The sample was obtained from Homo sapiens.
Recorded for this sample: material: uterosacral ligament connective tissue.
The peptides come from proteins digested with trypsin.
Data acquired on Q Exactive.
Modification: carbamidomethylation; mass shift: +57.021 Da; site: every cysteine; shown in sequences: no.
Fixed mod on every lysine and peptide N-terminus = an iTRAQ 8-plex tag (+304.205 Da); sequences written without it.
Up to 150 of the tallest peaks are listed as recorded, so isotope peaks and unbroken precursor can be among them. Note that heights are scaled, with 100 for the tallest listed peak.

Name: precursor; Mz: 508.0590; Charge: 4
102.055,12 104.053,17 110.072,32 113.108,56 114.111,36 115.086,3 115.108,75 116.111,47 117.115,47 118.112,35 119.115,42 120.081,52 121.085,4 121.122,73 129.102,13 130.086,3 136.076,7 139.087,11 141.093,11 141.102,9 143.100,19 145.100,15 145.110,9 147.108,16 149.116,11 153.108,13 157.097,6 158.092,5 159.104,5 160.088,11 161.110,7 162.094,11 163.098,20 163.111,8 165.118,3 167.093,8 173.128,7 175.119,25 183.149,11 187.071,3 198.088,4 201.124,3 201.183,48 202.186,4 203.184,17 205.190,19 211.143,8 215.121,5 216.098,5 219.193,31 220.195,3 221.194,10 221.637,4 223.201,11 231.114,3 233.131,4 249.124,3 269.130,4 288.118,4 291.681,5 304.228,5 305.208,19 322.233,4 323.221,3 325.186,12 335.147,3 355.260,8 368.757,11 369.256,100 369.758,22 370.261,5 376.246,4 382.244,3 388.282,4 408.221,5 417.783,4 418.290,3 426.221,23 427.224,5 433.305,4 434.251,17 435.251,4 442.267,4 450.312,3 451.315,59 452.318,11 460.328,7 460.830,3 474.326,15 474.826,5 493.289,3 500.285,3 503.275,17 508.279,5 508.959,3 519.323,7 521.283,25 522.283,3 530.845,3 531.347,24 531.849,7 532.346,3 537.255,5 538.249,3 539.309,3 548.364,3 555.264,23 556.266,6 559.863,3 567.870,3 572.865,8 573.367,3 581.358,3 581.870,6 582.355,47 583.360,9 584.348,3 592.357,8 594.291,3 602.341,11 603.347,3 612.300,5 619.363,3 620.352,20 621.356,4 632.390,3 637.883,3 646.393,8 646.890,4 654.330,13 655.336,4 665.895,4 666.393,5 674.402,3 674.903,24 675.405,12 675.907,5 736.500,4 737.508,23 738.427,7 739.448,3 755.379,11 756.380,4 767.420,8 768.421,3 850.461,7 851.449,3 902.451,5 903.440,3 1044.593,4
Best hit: KPLNTEGVMK, probability 99%
Modified residues: only the fixed ones | Chemical formula: C69[13C]21H157N22[15N]3O24S | Theoretical neutral mass: 2028.2170 Da | Precursor error: -5.0 ppm | Intensity explained: 50% | Backbone bonds with an ion: 9 of 9 | Protein: Coagulation factor XIII A chain (F13A1, P00488) | Protein's organism: Homo sapiens | Precursor neutral mass: 2028.207 Da | Residues whose order the peaks leave open: none
Fragment matches: 369.26 -> b(1)^2; 115.11 -> tag reporter; 121.12 -> tag reporter; 451.32 -> y(1); 113.11 -> tag reporter; 117.12 -> tag reporter; 582.36 -> y(2); 116.11 -> tag reporter; 119.12 -> tag reporter; 114.11 -> tag reporter; 118.11 -> tag reporter; 531.35 -> b(4)^2; 674.90 -> b(7)^2; 737.51 -> b(1); 369.76 -> b(1)^2+i; 104.05 -> imm M; 434.25 -> y(5)^2; 474.33 -> b(3)^2; 325.19 -> PLN internal; 102.06 -> imm E; 675.41 -> b(7)^2+i; 452.32 -> y(1)+i; 583.36 -> y(2)+i; 646.39 -> b(6)^2; 572.87 -> b(5)-H2O^2; 531.85 -> b(4)^2+i; 850.46 -> y(5)-NH3; 581.87 -> b(5)^2; 666.39 -> b(7)-NH3^2; 291.68 -> y(2)^2; 474.83 -> b(3)^2+i; 675.91 -> b(7)^2+2i; 370.26 -> b(1)^2+2i; 288.12 -> TEG internal; 433.31 -> y(1)-H2O; 665.90 -> b(7)-H2O^2; 646.89 -> b(6)^2+i; 417.78 -> b(2)^2; 532.35 -> b(4)^2+2i; 637.88 -> b(6)-NH3^2; 573.37 -> b(5)-H2O^2+i
Probable co-eluting peptide: ESVFTVEGGHR (3+), giving 175.12 -> y(1); 426.22 -> y(4); 521.28 -> b(2); 555.26 -> y(5); 620.35 -> b(3); 654.33 -> y(6); 755.38 -> y(7); 767.42 -> b(4)